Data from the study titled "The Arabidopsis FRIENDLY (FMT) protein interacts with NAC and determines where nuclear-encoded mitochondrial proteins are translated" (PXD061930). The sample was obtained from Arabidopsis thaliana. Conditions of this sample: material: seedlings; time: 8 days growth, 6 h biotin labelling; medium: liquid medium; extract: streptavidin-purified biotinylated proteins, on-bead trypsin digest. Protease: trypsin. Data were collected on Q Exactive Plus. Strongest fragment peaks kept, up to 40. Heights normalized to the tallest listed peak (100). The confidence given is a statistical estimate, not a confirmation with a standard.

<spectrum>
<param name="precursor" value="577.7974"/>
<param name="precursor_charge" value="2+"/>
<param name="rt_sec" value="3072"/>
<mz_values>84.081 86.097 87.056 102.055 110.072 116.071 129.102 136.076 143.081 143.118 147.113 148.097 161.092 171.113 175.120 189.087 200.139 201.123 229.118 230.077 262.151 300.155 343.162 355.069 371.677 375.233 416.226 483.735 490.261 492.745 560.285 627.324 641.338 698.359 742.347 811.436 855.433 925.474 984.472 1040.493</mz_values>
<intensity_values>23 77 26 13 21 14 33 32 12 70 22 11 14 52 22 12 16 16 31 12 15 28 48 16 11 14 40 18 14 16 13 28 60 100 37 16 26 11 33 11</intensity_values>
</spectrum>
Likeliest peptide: AVEIDHDLSR
Confidence in the match: 0.90
Chemical formula: C48H79N15O18; Share of listed intensity explained: 50%; Order not fixed by the main ion series: A1-V2
Peak assignments:
imm. L/I: 86.097
imm. E: 102.055
imm. H: 110.072
a2: 143.118
b2: 171.113
y1: 175.120
int. LS: 201.123
int. VE: 229.118
y2: 262.151
b3: 300.155
y6++: 371.677
y3: 375.233
y8-H2O++: 483.735
y4: 490.261
y8++: 492.745
y5: 627.324
y6: 742.347
y7: 855.433
y8: 984.472